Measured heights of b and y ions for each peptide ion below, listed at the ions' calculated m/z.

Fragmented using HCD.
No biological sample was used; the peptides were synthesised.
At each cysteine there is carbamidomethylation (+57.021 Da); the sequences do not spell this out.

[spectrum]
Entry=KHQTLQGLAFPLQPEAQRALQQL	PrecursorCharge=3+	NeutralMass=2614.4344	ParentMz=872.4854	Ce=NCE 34
n,m/e,Height,assignment
1,132.10,6,y1
2,260.16,8,y2
3,266.16,5,b2
4,388.22,3,y3
5,394.22,5,b3
6,397.22,4,b7 2+
7,453.76,11,b8 2+
8,489.28,20,b9 2+
9,495.27,3,b4
10,562.81,13,b10 2+
11,577.32,8,y10 2+
12,608.35,7,b5
13,611.34,10,b11 2+
14,667.88,3,b12 2+
15,728.44,4,y6
16,731.91,3,b13 2+
17,736.41,7,b6
18,746.42,3,y13 2+
19,793.43,6,b7
20,856.50,6,y7
21,906.52,9,b8
22,927.54,13,y8
23,977.55,27,b9
24,1056.58,8,y9
25,1114.62,2,b20 2+
26,1124.62,37,b10
27,1153.63,100,y10
28,1178.65,3,b21 2+
29,1281.69,7,y11
30,1334.76,4,b12
31,1394.78,3,y12
32,1462.82,2,b13
33,1491.83,4,y13

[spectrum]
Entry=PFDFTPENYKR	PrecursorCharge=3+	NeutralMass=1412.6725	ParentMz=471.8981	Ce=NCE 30
n,m/e,Height,assignment
1,175.12,14,y1
2,233.64,1,y3 2+
3,245.13,16,b2
4,290.66,4,y4 2+
5,303.21,7,y2
6,360.16,33,b3
7,403.71,70,y6 2+
8,454.24,26,y7 2+
9,466.28,11,y3
10,507.22,15,b4
11,527.77,9,y8 2+
12,580.32,38,y4
13,585.28,23,y9 2+
14,608.27,15,b5
15,658.82,25,y10 2+
16,709.36,19,y5
17,806.42,100,y6
18,907.46,16,y7
19,1054.53,6,y8

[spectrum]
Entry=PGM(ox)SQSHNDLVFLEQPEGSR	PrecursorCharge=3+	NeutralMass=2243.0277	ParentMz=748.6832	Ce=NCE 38
n,m/e,Height,assignment
1,155.08,11,b2
2,175.12,10,y1
3,262.15,2,y2
4,273.14,4,y5 2+
5,302.12,6,b3
6,319.17,17,y3
7,371.15,6,b7 2+
8,389.15,1,b4
9,428.17,7,b8 2+
10,448.22,5,y4
11,485.69,100,b9 2+
12,517.21,2,b5
13,542.23,23,b10 2+
14,545.27,45,y5
15,591.76,6,b11 2+
16,604.24,2,b6
17,665.30,1,b12 2+
18,673.33,22,y6
19,741.30,3,b7
20,802.37,30,y7
21,855.34,1,b8
22,864.42,1,y15 2+
23,915.45,20,y8
24,970.37,7,b9
25,1045.48,2,y18 2+
26,1062.52,30,y9
27,1083.45,5,b10
28,1161.59,8,y10
29,1182.52,5,b11
30,1274.67,3,y11
31,1329.59,1,b12
32,1389.70,1,y12
33,1503.74,2,y13

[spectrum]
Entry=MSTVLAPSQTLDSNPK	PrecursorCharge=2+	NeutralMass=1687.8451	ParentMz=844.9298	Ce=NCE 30
n,m/e,Height,assignment
1,219.08,2,b2
2,244.17,3,y2
3,320.13,5,b3
4,358.21,2,y3
5,419.20,6,b4
6,445.24,7,y4
7,532.28,3,b5
8,543.77,8,y10 2+
9,560.27,3,y5
10,579.29,5,y11 2+
11,603.32,3,b6
12,673.35,2,y6
13,774.40,4,y7
14,902.46,2,y8
15,989.49,4,y9
16,1086.54,100,y10
17,1157.58,38,y11
18,1270.66,17,y12
19,1369.73,2,y13

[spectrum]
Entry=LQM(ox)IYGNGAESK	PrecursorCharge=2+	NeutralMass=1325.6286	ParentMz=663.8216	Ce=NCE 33
n,m/e,Height,assignment
1,147.11,12,y1
2,234.14,31,y2
3,242.15,81,b2
4,363.19,13,y3
5,389.19,41,b3
6,413.19,1,y8 2+
7,434.22,8,y4
8,491.25,20,y5
9,502.27,4,b4
10,543.25,2,y10 2+
11,605.29,15,y6
12,607.28,2,y11 2+
13,662.31,68,y7
14,825.37,100,y8
15,893.42,2,b8
16,938.46,45,y9
17,1085.49,36,y10
18,1213.55,2,y11

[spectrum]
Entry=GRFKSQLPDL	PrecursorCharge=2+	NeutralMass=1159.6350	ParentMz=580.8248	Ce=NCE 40
n,m/e,Height,assignment
1,132.10,4,y1
2,214.13,18,b2
3,247.13,25,y2
4,288.67,5,b5 2+
5,344.18,100,y3
6,352.70,5,b6 2+
7,361.20,11,b3
8,400.73,6,y7 2+
9,409.24,5,b7 2+
10,457.27,6,y4
11,457.76,2,b8 2+
12,489.29,23,b4
13,515.28,4,b9 2+
14,576.33,15,b5
15,704.38,73,b6
16,800.45,4,y7
17,817.47,36,b7
18,1029.55,4,b9

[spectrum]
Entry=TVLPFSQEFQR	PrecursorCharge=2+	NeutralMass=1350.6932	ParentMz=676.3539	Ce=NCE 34
n,m/e,Height,assignment
1,175.12,6,y1
2,201.12,55,b2
3,303.18,2,y2
4,314.21,4,b3
5,354.18,1,y5 2+
6,397.69,1,y6 2+
7,411.26,1,b4
8,450.25,8,y3
9,471.23,1,y7 2+
10,519.75,39,y8 2+
11,576.30,7,y9 2+
12,579.29,8,y4
13,707.35,8,y5
14,794.38,43,y6
15,941.45,28,y7
16,1038.50,100,y8
17,1151.58,13,y9

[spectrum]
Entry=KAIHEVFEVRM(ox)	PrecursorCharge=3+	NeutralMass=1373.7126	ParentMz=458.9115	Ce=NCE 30
n,m/e,Height,assignment
1,166.05,8,y1
2,200.14,2,b2
3,225.64,19,b4 2+
4,275.64,1,y4 2+
5,290.17,79,b5 2+
6,313.22,5,b3
7,322.15,12,y2
8,339.70,44,b6 2+
9,349.17,25,y5 2+
10,398.70,3,y6 2+
11,413.23,10,b7 2+
12,421.22,59,y3
13,450.28,45,b4
14,463.23,1,y7 2+
15,477.76,6,b8 2+
16,527.29,2,b9 2+
17,531.76,30,y8 2+
18,550.27,66,y4
19,579.32,36,b5
20,588.30,7,y9 2+
21,605.34,2,b10 2+
22,623.82,26,y10 2+
23,678.39,15,b6
24,697.33,100,y5
25,796.40,22,y6
26,825.46,2,b7
27,925.44,10,y7
28,954.50,1,b8
29,1062.50,1,y8

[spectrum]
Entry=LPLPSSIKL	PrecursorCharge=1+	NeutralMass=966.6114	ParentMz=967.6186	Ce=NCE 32
n,m/e,Height,assignment
1,211.14,34,b2
2,260.20,22,y2
3,324.23,16,b3
4,373.28,4,y3
5,421.28,5,b4
6,460.31,8,y4
7,508.31,4,b5
8,595.34,22,b6
9,644.40,100,y6
10,708.43,21,b7
11,757.48,7,y7
12,836.52,15,b8
13,854.53,32,y8

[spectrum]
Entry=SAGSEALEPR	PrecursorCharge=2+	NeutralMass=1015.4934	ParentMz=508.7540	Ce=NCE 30
n,m/e,Height,assignment
1,159.08,58,b2
2,175.12,25,y1
3,216.10,21,b3
4,272.17,65,y2
5,303.13,7,b4
6,401.21,48,y7 2+
7,401.21,48,y3
8,432.17,4,b5
9,514.30,47,y4
10,585.34,67,y5
11,714.38,43,y6
12,801.41,29,y7
13,858.43,100,y8

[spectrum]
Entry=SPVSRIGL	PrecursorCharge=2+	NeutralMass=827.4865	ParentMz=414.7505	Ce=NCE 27
n,m/e,Height,assignment
1,132.10,2,y1
2,185.09,23,b2
3,189.12,3,y2
4,264.15,2,b5 2+
5,284.16,4,b3
6,302.21,1,y3
7,320.69,1,b6 2+
8,322.71,2,y6 2+
9,349.20,1,b7 2+
10,371.23,100,y7 2+
11,458.31,5,y4
12,527.29,4,b5
13,545.34,82,y5
14,640.38,2,b6
15,644.41,85,y6
16,697.40,2,b7
17,741.46,9,y7